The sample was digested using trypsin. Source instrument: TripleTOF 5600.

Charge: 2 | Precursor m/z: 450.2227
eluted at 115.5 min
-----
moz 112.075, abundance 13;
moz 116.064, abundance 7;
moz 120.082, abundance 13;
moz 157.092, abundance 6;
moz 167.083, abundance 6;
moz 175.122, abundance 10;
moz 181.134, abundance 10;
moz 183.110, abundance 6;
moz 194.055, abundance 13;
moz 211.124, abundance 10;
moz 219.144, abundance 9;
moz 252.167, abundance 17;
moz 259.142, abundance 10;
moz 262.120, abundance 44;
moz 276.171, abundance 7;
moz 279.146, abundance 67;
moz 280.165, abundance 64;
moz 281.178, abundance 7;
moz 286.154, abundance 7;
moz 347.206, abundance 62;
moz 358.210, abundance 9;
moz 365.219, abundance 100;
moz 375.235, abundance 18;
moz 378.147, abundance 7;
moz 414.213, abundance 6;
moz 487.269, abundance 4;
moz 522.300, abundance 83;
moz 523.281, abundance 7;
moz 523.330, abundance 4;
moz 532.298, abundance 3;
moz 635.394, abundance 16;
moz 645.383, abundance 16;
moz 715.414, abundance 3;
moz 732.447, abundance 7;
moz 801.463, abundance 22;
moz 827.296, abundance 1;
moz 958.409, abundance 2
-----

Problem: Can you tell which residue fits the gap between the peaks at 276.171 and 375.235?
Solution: A gap of 99.064 fits valine (V), residue mass 99.068.

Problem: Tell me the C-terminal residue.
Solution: R, that is, arginine.

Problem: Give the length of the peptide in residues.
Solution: 7 residues long.

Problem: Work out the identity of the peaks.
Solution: 175.122 = y(1) +R | 276.171 = y(2) +T | 375.235 = y(3) +V | 522.300 = y(4) +F | 635.394 = y(5) +I | 732.447 = y(6) +P | 378.147 = b(3) +S[Phospho]PI | 259.142 = y(2)-NH3 | 358.210 = y(3)-NH3 | 715.414 = y(6)-NH3 | 167.083 = b(2)-H3PO4 | 280.165 = b(3)-H3PO4 | 120.082 = imm. F

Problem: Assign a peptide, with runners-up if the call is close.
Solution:
1. S[Phospho]PIFVTR [very strong]

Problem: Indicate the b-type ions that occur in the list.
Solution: b3.

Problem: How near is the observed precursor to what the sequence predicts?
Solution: The deviation from the calculated m/z of 450.2230 is -0.6 ppm.

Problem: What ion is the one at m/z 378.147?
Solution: The ion b(3) accounts for m/z 378.147: the first 3 residues (SPI), charge 1+.